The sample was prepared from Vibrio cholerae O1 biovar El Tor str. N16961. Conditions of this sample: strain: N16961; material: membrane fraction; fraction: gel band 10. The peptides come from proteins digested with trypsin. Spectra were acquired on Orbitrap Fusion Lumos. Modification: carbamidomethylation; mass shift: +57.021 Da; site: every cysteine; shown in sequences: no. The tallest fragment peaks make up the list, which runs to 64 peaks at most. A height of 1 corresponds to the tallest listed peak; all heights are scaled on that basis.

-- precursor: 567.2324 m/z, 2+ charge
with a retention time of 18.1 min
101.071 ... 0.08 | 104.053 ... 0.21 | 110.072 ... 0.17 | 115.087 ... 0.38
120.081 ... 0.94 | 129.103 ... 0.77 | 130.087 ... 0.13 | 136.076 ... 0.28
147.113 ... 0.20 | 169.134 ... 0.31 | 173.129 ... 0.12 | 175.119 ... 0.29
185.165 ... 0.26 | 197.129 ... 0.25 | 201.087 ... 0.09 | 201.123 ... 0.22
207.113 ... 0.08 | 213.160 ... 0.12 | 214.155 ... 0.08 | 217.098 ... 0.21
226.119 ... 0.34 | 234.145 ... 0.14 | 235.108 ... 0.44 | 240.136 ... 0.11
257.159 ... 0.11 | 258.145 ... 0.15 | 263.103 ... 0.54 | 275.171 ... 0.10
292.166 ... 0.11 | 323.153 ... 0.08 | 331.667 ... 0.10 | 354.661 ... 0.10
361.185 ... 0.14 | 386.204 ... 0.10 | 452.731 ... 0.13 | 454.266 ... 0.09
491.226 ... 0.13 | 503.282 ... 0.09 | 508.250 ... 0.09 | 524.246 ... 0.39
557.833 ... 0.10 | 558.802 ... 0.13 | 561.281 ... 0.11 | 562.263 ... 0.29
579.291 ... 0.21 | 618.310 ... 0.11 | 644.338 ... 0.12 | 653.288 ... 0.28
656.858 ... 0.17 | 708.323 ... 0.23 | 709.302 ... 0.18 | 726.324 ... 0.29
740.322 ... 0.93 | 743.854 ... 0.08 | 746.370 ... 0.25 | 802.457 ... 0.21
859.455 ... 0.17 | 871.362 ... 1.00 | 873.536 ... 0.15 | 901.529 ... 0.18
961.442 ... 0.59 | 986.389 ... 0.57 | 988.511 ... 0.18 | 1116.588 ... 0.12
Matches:
1) FDMSEYGER | almost certain, 99%
Precursor error: +0.6 ppm; Explained intensity: 39%; Bonds covered: 7 of 8; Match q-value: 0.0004; Order taken from the database: G7-E8
Ions assigned:
101.071 ... 0.08 [n/a] | 104.053 ... 0.21 [imm. M] | 110.072 ... 0.17 [n/a] | 115.087 ... 0.38 [n/a]
120.081 ... 0.94 [imm. F] | 129.103 ... 0.77 [n/a] | 130.087 ... 0.13 [n/a] | 136.076 ... 0.28 [imm. Y]
147.113 ... 0.20 [n/a] | 169.134 ... 0.31 [n/a] | 173.129 ... 0.12 [n/a] | 175.119 ... 0.29 [y1]
185.165 ... 0.26 [n/a] | 197.129 ... 0.25 [n/a] | 201.087 ... 0.09 [n/a] | 201.123 ... 0.22 [n/a]
207.113 ... 0.08 [n/a] | 213.160 ... 0.12 [n/a] | 214.155 ... 0.08 [n/a] | 217.098 ... 0.21 [n/a]
226.119 ... 0.34 [n/a] | 234.145 ... 0.14 [n/a] | 235.108 ... 0.44 [a2] | 240.136 ... 0.11 [n/a]
257.159 ... 0.11 [n/a] | 258.145 ... 0.15 [n/a] | 263.103 ... 0.54 [b2] | 275.171 ... 0.10 [n/a]
292.166 ... 0.11 [n/a] | 323.153 ... 0.08 [n/a] | 331.667 ... 0.10 [n/a] | 354.661 ... 0.10 [n/a]
361.185 ... 0.14 [y3] | 386.204 ... 0.10 [n/a] | 452.731 ... 0.13 [n/a] | 454.266 ... 0.09 [n/a]
491.226 ... 0.13 [n/a] | 503.282 ... 0.09 [n/a] | 508.250 ... 0.09 [n/a] | 524.246 ... 0.39 [y4]
557.833 ... 0.10 [n/a] | 558.802 ... 0.13 [n/a] | 561.281 ... 0.11 [n/a] | 562.263 ... 0.29 [n/a]
579.291 ... 0.21 [n/a] | 618.310 ... 0.11 [n/a] | 644.338 ... 0.12 [n/a] | 653.288 ... 0.28 [y5]
656.858 ... 0.17 [n/a] | 708.323 ... 0.23 [n/a] | 709.302 ... 0.18 [n/a] | 726.324 ... 0.29 [n/a]
740.322 ... 0.93 [y6] | 743.854 ... 0.08 [n/a] | 746.370 ... 0.25 [n/a] | 802.457 ... 0.21 [n/a]
859.455 ... 0.17 [n/a] | 871.362 ... 1.00 [y7] | 873.536 ... 0.15 [n/a] | 901.529 ... 0.18 [n/a]
961.442 ... 0.59 [n/a] | 986.389 ... 0.57 [y8] | 988.511 ... 0.18 [n/a] | 1116.588 ... 0.12 [n/a]
Probably mixed in: QIHEAM[Oxidation]PQPVKELGADVEQK (4+), giving 147.113 [y1]; 275.171 [y2]; 503.282 [y4]; 508.250 [b4]; 579.291 [b5]; 618.310 [y5]; 726.324 [b6]; 746.370 [y7]; 859.455 [y8]; 1116.588 [y10]